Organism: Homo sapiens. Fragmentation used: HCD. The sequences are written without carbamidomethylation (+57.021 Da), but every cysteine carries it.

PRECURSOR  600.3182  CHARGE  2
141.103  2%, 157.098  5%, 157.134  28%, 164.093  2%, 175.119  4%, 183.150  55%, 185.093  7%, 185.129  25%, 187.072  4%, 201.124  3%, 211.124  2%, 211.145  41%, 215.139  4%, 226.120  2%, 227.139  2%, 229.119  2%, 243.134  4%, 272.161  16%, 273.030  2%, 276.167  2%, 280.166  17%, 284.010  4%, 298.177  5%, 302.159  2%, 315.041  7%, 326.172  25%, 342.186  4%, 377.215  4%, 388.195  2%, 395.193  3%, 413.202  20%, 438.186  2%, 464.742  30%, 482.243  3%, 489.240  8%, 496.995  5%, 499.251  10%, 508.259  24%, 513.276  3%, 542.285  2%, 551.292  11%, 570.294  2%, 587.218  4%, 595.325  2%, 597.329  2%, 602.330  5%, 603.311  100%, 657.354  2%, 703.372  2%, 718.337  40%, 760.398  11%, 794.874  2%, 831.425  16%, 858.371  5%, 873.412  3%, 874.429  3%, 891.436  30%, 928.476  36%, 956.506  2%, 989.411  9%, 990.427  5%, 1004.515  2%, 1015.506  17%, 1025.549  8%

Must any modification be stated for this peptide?
No, there is none to report.

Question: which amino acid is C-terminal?
Arginine, symbol R.

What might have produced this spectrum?
ALSPLDPETTR
Probability: 99%
Next best: none in contention

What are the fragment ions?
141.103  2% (unknown), 157.098  5% (int. SP-CO), 157.134  28% (a2), 164.093  2% (unknown), 175.119  4% (y1), 183.150  55% (int. PL-CO), 185.093  7% (int. SP), 185.129  25% (b2), 187.072  4% (unknown), 201.124  3% (int. LS), 211.124  2% (unknown), 211.145  41% (int. PL), 215.139  4% (unknown), 226.120  2% (unknown), 227.139  2% (unknown), 229.119  2% (int. LD), 243.134  4% (unknown), 272.161  16% (b3), 273.030  2% (unknown), 276.167  2% (y2), 280.166  17% (int. LSP-H2O), 284.010  4% (unknown), 298.177  5% (int. LSP), 302.159  2% (y5(2+)), 315.041  7% (unknown), 326.172  25% (int. PLD), 342.186  4% (unknown), 377.215  4% (y3), 388.195  2% (unknown), 395.193  3% (unknown), 413.202  20% (int. SPLD), 438.186  2% (unknown), 464.742  30% (y8(2+)), 482.243  3% (unknown), 489.240  8% (unknown), 496.995  5% (unknown), 499.251  10% (y9-H2O(2+)), 508.259  24% (y9(2+)), 513.276  3% (unknown), 542.285  2% (unknown), 551.292  11% (unknown), 570.294  2% (unknown), 587.218  4% (unknown), 595.325  2% (unknown), 597.329  2% (b6), 602.330  5% (unknown), 603.311  100% (y5), 657.354  2% (unknown), 703.372  2% (unknown), 718.337  40% (y6), 760.398  11% (unknown), 794.874  2% (unknown), 831.425  16% (y7), 858.371  5% (unknown), 873.412  3% (unknown), 874.429  3% (unknown), 891.436  30% (unknown), 928.476  36% (y8), 956.506  2% (unknown), 989.411  9% (unknown), 990.427  5% (unknown), 1004.515  2% (unknown), 1015.506  17% (y9), 1025.549  8% (unknown)

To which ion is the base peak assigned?
mz=603.311; ion=y5; description=the last 5 residues (PETTR), charge 1+

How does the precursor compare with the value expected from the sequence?
theoretical_mz=600.3170; error=+2.1 ppm.